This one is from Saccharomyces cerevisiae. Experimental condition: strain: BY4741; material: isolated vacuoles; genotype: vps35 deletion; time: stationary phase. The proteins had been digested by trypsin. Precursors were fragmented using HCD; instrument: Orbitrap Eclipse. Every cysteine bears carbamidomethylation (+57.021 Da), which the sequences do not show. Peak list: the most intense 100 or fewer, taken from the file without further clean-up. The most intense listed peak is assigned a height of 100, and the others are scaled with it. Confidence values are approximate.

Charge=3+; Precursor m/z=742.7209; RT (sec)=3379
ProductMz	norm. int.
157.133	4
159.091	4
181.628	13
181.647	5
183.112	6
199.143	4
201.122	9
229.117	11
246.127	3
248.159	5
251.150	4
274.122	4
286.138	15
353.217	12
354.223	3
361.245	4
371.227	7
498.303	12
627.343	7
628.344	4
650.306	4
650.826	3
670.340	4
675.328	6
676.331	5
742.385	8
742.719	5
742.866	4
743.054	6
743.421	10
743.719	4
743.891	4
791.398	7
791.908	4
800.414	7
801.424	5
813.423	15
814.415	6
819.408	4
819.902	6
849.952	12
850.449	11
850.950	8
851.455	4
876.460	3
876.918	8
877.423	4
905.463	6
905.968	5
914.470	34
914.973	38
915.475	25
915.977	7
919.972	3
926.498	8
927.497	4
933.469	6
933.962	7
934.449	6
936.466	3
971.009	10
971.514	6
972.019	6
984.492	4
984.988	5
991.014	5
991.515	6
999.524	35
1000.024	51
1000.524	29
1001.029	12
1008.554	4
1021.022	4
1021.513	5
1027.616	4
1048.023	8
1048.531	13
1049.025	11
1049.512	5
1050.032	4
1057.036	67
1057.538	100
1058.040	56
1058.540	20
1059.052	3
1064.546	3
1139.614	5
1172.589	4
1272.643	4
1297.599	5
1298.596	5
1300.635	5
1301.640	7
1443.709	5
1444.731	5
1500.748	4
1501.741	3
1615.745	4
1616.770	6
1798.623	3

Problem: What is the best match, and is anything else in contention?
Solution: IN(+0.98)GIEVRPYEQIWEHLTK, probability 99%

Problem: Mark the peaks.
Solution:
248.16 → y2
361.25 → y3
498.30 → y4
813.42 → y6
926.50 → y7
1443.71 → y11
849.95 → y13++
914.47 → y14++
971.01 → y15++
999.52 → y16++
1057.04 → y17++
229.12 → b2
286.14 → b3
1172.59 → b10
1300.64 → b11
650.83 → b11++
800.41 → b13++
933.47 → b15++
905.46 → y14-H2O++
991.01 → y16-NH3++
1048.02 → y17-H2O++
1048.53 → y17-NH3++
791.40 → b13-H2O++
201.12 → a2
742.72 → p+++
251.15 → int HL
159.09 → W immonium
743.05 → p+++ 13C
850.45 → y13++ 13C
850.95 → y13++ 13C2
851.46 → y13++ 13C3
905.97 → y14-H2O++ 13C
914.97 → y14++ 13C
915.48 → y14++ 13C2
915.98 → y14++ 13C3
927.50 → y7 13C
933.96 → b15++ 13C
971.51 → y15++ 13C
972.02 → y15++ 13C2
991.52 → y16-NH3++ 13C
1000.02 → y16++ 13C
1000.52 → y16++ 13C2
1001.03 → y16++ 13C3
1049.03 → y17-NH3++ 13C
1057.54 → y17++ 13C
1058.04 → y17++ 13C2
1058.54 → y17++ 13C3
1301.64 → b11 13C